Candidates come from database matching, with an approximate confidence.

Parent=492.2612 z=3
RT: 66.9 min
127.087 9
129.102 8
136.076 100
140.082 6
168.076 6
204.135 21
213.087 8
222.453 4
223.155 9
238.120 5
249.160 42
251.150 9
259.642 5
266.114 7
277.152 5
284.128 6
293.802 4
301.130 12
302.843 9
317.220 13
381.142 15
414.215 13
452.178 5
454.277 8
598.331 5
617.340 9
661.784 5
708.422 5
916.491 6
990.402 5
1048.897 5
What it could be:
#1 YIQGPDALYHIGK | 99%
Calculated monoisotopic mass: 1473.7616 Da
Mass error: +0.1 ppm
Intensity explained: 71%
Bond coverage: 6 of 12
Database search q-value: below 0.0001
Protein match: Glycerol dehydrogenase (gldA, B4EWZ4)
Position in protein: 11-23
Organism: Proteus mirabilis
Labelled peaks: 129.102 -> y1-18, 136.076 -> imm Y, 204.135 -> y2, 213.087 -> int. PD, 223.155 -> int. HI-28, 249.160 -> a2, 251.150 -> int. HI, 277.152 -> b2, 301.130 -> int. YH, 317.220 -> y3, 414.215 -> int. LYH, 454.277 -> y4, 617.340 -> y5, 916.491 -> y8

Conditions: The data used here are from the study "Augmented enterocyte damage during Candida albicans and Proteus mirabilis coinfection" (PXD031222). The study's record names Candida albicans and Proteus mirabilis HI4320. Conditions of this sample: strain: HI4320; medium: KBM cell culture medium; treatment: none (unconditioned medium); time: 5 h. The proteins underwent trypsin digestion. Acquired on Q Exactive HF.